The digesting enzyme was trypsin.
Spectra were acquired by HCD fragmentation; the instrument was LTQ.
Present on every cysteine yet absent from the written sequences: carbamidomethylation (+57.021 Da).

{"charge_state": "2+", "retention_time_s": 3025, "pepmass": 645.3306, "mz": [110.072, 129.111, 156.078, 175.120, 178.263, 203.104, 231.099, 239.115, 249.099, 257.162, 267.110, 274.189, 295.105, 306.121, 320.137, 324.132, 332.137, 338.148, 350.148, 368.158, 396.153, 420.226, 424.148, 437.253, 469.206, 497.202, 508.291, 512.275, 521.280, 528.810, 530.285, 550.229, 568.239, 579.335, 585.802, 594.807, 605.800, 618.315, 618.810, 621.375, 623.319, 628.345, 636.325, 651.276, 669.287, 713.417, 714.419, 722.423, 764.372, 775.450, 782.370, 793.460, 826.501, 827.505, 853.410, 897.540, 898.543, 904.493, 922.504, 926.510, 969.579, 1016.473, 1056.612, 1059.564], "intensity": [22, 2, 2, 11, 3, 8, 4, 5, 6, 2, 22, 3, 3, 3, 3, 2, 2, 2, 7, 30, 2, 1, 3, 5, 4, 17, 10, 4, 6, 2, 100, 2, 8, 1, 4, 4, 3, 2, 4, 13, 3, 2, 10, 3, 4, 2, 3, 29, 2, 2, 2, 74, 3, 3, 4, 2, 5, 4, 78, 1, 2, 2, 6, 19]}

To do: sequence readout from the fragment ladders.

The precursor has m/z 645.3306 and charge 2+, which gives a neutral mass of 1288.647 Da.

The y series is read from the C-terminus and starts from water plus a proton (19.018):
y1 175.120: +156.102 = R
y2 274.189: +99.069 = V
y3 437.253: +163.064 = Y
y4 508.291: +71.038 = A
y5 621.375: +113.084 = L/I
y6 722.423: +101.048 = T
y7 793.460: +71.037 = A
y8 922.504: +129.044 = E
y9 1059.564: +137.060 = H
From the last y ion to the whole peptide (MH+): 230.09 = a gap, perhaps E + T, or M + V

b series, N-terminal end first, starting from the mass of a proton (1.007):
b2 231.099: +230.092 = a gap, perhaps E + T, or M + V
b3 368.158: +137.059 = H
b4 497.202: +129.044 = E
b5 568.239: +71.037 = A
b6 669.287: +101.048 = T
b7 782.370: +113.083 = L/I
b8 853.410: +71.040 = A
b9 1016.473: +163.063 = Y
Between the last b ion and the whole peptide (MH+ - H2O): 255.17 = a gap, perhaps R + V

Result: <230.092>HEATLAYVR, incomplete where a mass is shown. L is written for L/I.

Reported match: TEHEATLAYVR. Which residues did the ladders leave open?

TE weighs 230.090, for the gap of 230.092.
The peptide's calculated mass is 1288.641 Da.

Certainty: near certain
What each peak is: [(175.120, "y1"), (274.189, "y2"), (437.253, "y3"), (508.291, "y4"), (621.375, "y5"), (722.423, "y6"), (793.460, "y7"), (922.504, "y8"), (1059.564, "y9"), (530.285, "y9 2+"), (594.807, "y10 2+"), (231.099, "b2"), (368.158, "b3"), (497.202, "b4"), (568.239, "b5"), (669.287, "b6"), (782.370, "b7"), (853.410, "b8"), (1016.473, "b9"), (257.162, "y2-NH3"), (420.226, "y3-NH3"), (775.450, "y7-H2O"), (904.493, "y8-H2O"), (521.280, "y9-H2O 2+"), (585.802, "y10-H2O 2+"), (350.148, "b3-H2O"), (550.229, "b5-H2O"), (651.276, "b6-H2O"), (203.104, "a2"), (469.206, "a4"), (636.325, "parent-H2O 2+"), (239.115, "internal-EH-CO"), (249.099, "internal-EH-H2O"), (267.110, "internal-EH"), (320.137, "internal-HEA-H2O"), (338.148, "internal-HEA"), (396.153, "internal-EHE"), (110.072, "immonium H")]